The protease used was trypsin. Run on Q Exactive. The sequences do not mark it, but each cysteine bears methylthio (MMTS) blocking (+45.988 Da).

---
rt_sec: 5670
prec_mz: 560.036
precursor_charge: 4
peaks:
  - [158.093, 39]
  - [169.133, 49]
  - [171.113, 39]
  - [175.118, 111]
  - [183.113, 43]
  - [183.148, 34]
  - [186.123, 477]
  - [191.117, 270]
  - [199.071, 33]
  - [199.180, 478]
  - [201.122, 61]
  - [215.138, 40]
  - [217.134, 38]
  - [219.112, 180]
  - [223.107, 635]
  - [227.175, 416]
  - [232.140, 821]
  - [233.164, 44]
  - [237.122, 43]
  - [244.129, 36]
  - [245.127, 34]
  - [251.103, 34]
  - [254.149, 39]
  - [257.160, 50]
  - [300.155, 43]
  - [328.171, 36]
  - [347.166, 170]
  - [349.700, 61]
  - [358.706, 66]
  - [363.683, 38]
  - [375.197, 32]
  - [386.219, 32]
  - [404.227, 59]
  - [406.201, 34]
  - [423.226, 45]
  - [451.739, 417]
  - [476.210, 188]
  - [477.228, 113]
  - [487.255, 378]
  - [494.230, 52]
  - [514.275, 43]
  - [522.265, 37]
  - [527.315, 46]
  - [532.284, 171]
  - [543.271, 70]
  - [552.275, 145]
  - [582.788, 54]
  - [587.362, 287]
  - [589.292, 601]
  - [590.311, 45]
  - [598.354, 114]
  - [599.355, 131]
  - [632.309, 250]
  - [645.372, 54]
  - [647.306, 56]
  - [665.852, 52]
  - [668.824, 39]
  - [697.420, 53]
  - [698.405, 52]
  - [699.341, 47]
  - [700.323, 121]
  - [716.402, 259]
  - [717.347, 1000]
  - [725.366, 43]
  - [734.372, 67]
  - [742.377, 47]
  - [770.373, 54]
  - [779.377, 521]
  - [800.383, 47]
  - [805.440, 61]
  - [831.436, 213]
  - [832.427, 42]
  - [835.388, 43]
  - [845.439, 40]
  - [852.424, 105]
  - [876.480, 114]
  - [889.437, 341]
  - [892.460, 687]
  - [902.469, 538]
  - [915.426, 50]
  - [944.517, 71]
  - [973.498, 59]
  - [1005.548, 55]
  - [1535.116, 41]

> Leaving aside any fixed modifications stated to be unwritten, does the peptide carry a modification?
None.

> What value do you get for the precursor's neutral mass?
From (m/z − 1.00728) × 4 we get 2236.115 Da.

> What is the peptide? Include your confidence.
* SYKDYIHSGLELDEGNRLK	0.99

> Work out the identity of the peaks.
223.107 a(2)
251.103 b(2)
257.160 y(4)-NH3++
300.155 internal-GLE
328.171 internal-GNR
349.700 y(6)-H2O++
358.706 y(6)++
476.210 b(4)-H2O
494.230 b(4)
582.788 b(10)++
587.362 y(5)
647.306 b(11)++
665.852 y(12)++
716.402 y(6)
734.372 y(13)++
742.377 a(6)
770.373 b(6)
831.436 y(7)
944.517 y(8)
Another precursor seems to contribute: ILLFNQQSR/2 at m/z 559.82, with y(1) 175.118, b(2) 227.175, y(5) 632.309, y(6) 779.377, y(7) 892.460, y(8) 1005.548